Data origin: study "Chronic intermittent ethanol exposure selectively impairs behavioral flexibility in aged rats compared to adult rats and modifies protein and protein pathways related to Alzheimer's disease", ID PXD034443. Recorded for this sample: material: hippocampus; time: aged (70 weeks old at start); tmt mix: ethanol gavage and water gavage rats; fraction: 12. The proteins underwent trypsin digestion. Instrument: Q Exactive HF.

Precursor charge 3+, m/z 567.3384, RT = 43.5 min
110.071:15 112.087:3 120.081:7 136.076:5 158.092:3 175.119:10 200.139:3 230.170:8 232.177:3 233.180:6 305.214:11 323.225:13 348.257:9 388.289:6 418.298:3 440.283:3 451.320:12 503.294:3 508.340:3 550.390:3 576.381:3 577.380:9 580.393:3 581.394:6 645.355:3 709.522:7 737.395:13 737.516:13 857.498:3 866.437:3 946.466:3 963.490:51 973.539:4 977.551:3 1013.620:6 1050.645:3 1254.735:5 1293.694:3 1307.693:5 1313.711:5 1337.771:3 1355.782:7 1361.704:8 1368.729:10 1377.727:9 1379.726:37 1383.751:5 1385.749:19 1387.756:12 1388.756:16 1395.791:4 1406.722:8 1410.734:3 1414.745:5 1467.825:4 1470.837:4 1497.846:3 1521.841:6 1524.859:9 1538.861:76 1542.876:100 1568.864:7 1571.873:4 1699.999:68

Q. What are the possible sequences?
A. (tmtpro)-K(tmtpro)PESFGTIGR
Confidence in the match: 99%

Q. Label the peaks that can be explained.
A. 1699.999 (precursor), 963.490 (y9), 737.516 (b1), 737.395 (y7), 305.214 (whole tag), 175.119 (y1), 1355.782 (b7), 709.522 (a1), 120.081 (imm(F)), 1254.735 (b6), 1337.771 (b7-18), 1050.645 (b4), 946.466 (y9-17), 158.092 (y1-17), 503.294 (y5), 866.437 (y8), 112.087 (imm(R-17))

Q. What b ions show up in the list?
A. b1, b4, b6 and b7.